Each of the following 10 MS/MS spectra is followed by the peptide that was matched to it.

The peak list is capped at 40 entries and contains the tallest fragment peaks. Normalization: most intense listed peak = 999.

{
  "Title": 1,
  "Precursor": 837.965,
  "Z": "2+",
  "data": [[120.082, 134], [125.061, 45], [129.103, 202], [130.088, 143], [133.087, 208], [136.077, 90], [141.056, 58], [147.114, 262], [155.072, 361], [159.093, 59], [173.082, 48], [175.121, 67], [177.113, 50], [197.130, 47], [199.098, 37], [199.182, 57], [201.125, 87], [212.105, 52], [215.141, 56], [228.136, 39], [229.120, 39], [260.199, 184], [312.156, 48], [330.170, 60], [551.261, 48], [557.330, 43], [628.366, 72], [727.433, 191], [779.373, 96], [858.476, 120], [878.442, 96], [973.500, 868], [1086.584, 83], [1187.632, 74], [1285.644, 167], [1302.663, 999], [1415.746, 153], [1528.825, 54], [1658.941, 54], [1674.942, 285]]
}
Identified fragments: y1 +K (147.114); y2 +I (260.199); b5 (557.330); b6 +A (628.366); b7 +V (727.433); b8 +M (858.476); b9 +D (973.500); b10 +I (1086.584); b11 +T (1187.632); b12 +D (1302.663); b13 +I (1415.746); b14 +I (1528.825); y1-H2O (129.103); y1-NH3 (130.088); b12-NH3 (1285.644); precursor (1674.942); internal IT-H2O (197.130); internal DI-CO (201.125); internal IT (215.141); internal GVA (228.136); internal DI (229.120); internal DIT-H2O (312.156); internal DIT (330.170); immonium F (120.082)
First choice: RPFGVAVMDITDIIK 99%
Modified residues: none | Formula: C76H127N19O21S | Matched intensity: 76% | Bonds covered: 10 of 14

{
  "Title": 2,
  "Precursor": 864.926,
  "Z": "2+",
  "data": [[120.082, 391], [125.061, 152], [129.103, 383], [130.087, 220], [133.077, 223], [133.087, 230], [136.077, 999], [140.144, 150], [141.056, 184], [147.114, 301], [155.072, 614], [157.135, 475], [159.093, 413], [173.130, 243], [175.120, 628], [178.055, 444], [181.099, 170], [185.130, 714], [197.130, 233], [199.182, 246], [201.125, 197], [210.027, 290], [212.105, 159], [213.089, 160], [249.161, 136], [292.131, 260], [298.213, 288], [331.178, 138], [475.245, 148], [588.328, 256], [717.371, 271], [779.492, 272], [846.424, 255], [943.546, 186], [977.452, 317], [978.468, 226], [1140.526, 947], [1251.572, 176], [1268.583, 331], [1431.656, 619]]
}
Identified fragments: y1 +R (175.120); y3 +YH (475.245); y4 +I (588.328); y5 +E (717.371); y6 +E (846.424); y7 +M (977.452); y8 +Y (1140.526); y9 +Q (1268.583); y10 +Y (1431.656); b2 +AI (185.130); b3 +I (298.213); y9-NH3 (1251.572); a2 (157.135); internal YQ (292.131); immonium Y (136.077)
First choice: AIIYQYMEEIYHR 99%
Modified residues: none | Formula: C80H117N19O22S | Matched intensity: 51% | Bonds covered: 10 of 12

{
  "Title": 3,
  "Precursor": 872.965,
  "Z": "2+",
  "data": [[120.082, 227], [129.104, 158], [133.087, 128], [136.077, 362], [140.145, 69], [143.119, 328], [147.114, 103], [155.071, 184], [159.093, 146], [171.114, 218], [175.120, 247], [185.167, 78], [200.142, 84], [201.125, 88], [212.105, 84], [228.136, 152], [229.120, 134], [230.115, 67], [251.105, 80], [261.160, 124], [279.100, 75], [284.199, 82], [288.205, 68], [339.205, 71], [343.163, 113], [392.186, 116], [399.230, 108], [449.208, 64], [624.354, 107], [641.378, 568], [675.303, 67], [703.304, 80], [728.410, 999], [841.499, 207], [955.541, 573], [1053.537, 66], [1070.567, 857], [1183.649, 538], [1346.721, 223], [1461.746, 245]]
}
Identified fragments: y1 +R (175.120); y2 +I (288.205); y5 +PQQ (641.378); y6 +S (728.410); y7 +I (841.499); y8 +N (955.541); y9 +D (1070.567); y10 +L (1183.649); y11 +Y (1346.721); y12 +D (1461.746); b2 +GI (171.114); b3 +L (284.199); b4 +D (399.230); y5-NH3 (624.354); y9-NH3 (1053.537); a2 (143.119); internal NI-CO (200.142); internal IS (201.125); internal NI (228.136); internal LD (229.120); internal DY-CO (251.105); internal DY (279.100); internal LDN (343.163); internal LDY (392.186); immonium Y (136.077)
First choice: GILDYLDNISPQQIR 99%
Modified residues: none | Formula: C77H125N21O25 | Matched intensity: 80% | Bonds covered: 11 of 14

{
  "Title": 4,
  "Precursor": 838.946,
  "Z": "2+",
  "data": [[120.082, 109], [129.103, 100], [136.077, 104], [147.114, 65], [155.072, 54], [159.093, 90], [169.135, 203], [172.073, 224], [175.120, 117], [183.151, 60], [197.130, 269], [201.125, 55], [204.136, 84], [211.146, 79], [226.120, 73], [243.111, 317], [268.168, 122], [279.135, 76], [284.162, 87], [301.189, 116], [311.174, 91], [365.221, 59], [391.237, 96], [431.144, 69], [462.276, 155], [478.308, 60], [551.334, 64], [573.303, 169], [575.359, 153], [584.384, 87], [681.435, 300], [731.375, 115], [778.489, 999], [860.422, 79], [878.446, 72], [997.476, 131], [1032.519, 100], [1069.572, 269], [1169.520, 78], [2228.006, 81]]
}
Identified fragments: y1 +K (147.114); y2 +G (204.136); y6 (584.384); y7 +P (681.435); y8 +P (778.489); b2 +GN (172.073); b3 +A (243.111); y1-H2O (129.103); internal PVA (268.168); internal PPVA (365.221); internal PPPV (391.237); internal DEAD (431.144); internal PPPVA (462.276); internal PPVAI (478.308); internal PPPVAI (575.359)
First choice: GNAIDEADIPPPVAIGK 90%
Modified residues: none | Formula: C74H121N19O25 | Matched intensity: 51% | Bonds covered: 7 of 16

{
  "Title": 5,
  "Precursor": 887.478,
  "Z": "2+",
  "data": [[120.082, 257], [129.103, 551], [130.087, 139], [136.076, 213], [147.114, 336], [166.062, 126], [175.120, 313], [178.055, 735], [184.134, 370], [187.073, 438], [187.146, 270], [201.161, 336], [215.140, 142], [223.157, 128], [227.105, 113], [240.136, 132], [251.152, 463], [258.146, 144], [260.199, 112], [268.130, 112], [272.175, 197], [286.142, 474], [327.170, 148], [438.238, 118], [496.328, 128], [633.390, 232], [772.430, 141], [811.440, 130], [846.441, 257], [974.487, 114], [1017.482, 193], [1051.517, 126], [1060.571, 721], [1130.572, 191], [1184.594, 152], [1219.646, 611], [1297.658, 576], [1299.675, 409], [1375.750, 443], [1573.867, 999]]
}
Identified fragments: y1 +K (147.114); y4 +HIV (496.328); y5 +H (633.390); y10 (1219.646); y12 +GV (1375.750); b2 +EG (187.073); b3 +V (286.142); y1-H2O (129.103); y1-NH3 (130.087); b3-H2O (268.130); b5-H2O (438.238); a3 (258.146)
First choice: EGVIGVTEEQVHHIVK 90%
Modified residues: none | Formula: C78H128N22O25 | Matched intensity: 32% | Bonds covered: 7 of 15

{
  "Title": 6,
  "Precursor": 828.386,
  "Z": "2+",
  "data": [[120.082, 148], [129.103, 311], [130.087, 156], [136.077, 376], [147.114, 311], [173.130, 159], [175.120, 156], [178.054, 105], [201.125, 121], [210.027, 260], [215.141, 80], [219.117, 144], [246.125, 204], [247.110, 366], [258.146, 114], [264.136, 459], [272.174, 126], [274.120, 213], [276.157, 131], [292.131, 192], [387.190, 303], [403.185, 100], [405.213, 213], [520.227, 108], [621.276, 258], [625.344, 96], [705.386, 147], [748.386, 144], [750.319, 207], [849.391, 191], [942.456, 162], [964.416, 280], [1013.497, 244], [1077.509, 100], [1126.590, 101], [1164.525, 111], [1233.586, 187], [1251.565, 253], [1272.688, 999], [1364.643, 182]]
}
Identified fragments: y1 +K (147.114); y2 +E (276.157); y4 +DE (520.227); y5 +T (621.276); y6 +E (750.319); y7 +V (849.391); y8 +D (964.416); y9 +L (1077.509); y10 +S (1164.525); y12 +LS (1364.643); b2 +QY (292.131); b3 +L (405.213); y1-H2O (129.103); y1-NH3 (130.087); y2-H2O (258.146); y3-H2O (387.190); b2-H2O (274.120); a2 (264.136); internal LS-CO (173.130); internal LS (201.125); internal SSLD (403.185); immonium Y (136.077)
First choice: QYLSSLDVETDEEK 99%
Modified residues: none | Formula: C70H110N16O30 | Matched intensity: 54% | Bonds covered: 11 of 13

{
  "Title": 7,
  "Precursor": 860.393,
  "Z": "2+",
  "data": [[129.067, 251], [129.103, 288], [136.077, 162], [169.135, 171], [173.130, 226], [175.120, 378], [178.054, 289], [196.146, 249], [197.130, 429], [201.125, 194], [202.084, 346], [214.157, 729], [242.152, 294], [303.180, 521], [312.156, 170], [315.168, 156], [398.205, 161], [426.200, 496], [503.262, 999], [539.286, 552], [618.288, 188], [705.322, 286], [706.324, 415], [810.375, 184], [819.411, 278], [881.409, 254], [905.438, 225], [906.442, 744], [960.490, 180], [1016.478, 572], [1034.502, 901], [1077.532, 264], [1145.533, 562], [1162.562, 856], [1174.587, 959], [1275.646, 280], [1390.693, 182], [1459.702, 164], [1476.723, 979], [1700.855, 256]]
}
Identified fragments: y7 (810.375); y8 +A (881.409); y10 +PV (1077.532); y11 +P (1174.587); y1-H2O (129.103); y5-H2O (618.288); y6-H2O (705.322)
First choice: DDLSDPPVASSC(+57.02)ISEK 90%
Modified residues: carbamidomethylation on C12 | Formula: C70H114N18O30S | Matched intensity: 15% | Bonds covered: 4 of 15

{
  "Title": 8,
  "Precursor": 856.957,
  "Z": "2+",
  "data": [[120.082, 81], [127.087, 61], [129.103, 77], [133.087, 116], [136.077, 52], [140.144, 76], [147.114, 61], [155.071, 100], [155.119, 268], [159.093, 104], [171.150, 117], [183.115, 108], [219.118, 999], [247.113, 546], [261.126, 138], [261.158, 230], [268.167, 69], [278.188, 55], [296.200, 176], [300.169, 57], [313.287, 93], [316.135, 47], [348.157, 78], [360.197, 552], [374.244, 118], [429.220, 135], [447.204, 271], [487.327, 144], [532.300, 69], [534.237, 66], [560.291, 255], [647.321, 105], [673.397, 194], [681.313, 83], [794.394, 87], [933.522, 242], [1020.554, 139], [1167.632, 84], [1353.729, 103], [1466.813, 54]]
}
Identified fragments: y1 +K (147.114); y2 +N (261.158); y3 +I (374.244); y4 +L (487.327); y7 +PYW (933.522); y8 +S (1020.554); y9 +F (1167.632); y11 +SV (1353.729); y12 +L (1466.813); b2 +M(+15.99)V (247.113); b3 +L (360.197); y1-H2O (129.103); b2-CH4SO (183.115); b3-CH4SO (296.200); b4-H2O (429.220); a2 (219.118); internal PY (261.126); internal SPY (348.157); internal PYW (447.204); internal SPYW (534.237); internal PYWL (560.291); immonium F (120.082); immonium Y (136.077); immonium W (159.093)
First choice: M(+15.99)VLSVFSPYWLINK 99%
Modified residues: oxidation on M1 | Formula: C83H125N17O20S | Matched intensity: 75% | Bonds covered: 9 of 13

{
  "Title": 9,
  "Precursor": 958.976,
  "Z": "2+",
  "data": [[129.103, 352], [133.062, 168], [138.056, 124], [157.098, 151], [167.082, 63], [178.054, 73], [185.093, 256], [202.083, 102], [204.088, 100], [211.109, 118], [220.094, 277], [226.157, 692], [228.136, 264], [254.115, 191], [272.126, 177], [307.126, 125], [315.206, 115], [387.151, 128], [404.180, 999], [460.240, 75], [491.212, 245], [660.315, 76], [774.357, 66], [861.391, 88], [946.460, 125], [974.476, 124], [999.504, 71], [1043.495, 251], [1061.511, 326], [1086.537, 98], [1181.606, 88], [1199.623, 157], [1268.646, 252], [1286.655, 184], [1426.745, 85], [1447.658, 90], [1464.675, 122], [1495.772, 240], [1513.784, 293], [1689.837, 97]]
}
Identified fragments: y1 +N (133.062); y2 +S (220.094); y3 +S (307.126); y4 +P (404.180); y5 +S (491.212); y15 (1464.675); y17 +PK (1689.837); b2 +VQ (228.136); b14 (1426.745); b15 +S (1513.784); y2-H2O (202.083); y4-NH3 (387.151); y15-NH3 (1447.658); b2-NH3 (211.109); b15-H2O (1495.772); internal SP-CO (157.098); internal SP-H2O (167.082); internal SP (185.093); internal PK (226.157); internal AAE-H2O (254.115); internal AAE (272.126)
First choice: VQPKPPHGAAENSLSPSSN 90%
Modified residues: none | Formula: C81H129N25O29 | Matched intensity: 64% | Bonds covered: 7 of 18

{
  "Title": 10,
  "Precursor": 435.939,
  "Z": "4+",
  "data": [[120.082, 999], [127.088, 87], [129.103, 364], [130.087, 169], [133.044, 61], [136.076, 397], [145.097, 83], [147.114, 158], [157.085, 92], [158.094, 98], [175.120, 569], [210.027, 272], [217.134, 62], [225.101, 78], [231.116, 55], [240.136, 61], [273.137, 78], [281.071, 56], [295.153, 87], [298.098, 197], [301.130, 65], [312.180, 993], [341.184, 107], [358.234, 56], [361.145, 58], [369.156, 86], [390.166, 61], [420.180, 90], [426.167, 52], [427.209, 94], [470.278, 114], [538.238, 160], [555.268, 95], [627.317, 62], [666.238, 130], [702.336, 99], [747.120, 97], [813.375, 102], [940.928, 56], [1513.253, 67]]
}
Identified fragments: y1 +R (175.120); y2 +H (312.180); y3 +D (427.209); y4 +Q (555.268); y5 +F (702.336); b7++ (390.166); y1-NH3 (158.094); y2-NH3 (295.153); y4-NH3 (538.238); y6-H2O (813.375); internal HS (225.101); internal C(+57.02)H (298.098); internal HSSG (369.156); immonium F (120.082); immonium C(cam) (133.044)
First choice: IC(+57.02)HHSSGMEFQDHR 90%
Modified residues: carbamidomethylation on C2 | Formula: C71H105N25O23S2 | Matched intensity: 57% | Bonds covered: 6 of 13

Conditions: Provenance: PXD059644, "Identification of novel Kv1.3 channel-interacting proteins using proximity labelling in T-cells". This sample is of Homo sapiens origin. Proximity-labelling proteomics to find proteins interacting with the Kv1.3 potassium channel in Jurkat T cells. TurboID was fused to the N or C terminus of Kv1.3, or to a C-terminal fusion lacking the PDZ-binding motif, and stably expressed. Biotinylated proteins (streptavidin pull-down) and whole-cell proteomes were compared with untransduced control cells (n=3 per group). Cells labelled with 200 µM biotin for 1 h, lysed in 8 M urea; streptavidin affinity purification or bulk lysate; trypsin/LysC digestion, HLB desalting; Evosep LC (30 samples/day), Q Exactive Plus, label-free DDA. Peptides were generated by digestion with trypsin. Charge deconvolution was applied to those fragments whose charge was readable.